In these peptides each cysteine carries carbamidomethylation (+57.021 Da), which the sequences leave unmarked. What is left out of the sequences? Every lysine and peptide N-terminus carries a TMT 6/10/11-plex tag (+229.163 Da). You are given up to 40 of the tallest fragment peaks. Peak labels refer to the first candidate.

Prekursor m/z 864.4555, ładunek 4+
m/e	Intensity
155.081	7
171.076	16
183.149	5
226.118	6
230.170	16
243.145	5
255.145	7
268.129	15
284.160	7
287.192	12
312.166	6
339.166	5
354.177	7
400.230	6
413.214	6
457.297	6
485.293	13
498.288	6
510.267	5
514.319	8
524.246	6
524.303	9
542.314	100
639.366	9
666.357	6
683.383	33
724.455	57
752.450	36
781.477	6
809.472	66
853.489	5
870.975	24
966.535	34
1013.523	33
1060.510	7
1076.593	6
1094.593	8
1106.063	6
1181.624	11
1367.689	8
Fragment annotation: no assignments
Ranked matches: not identified

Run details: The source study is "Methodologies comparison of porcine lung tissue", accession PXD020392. Organism: Sus scrofa domesticus. Sample conditions: material: lung tissue; tmt mix: control and hydrogen sulfide inhalation lung samples; fraction: fraction 4. Digestion of the proteins employed trypsin. How were the spectra acquired? On Orbitrap Fusion Lumos, using HCD.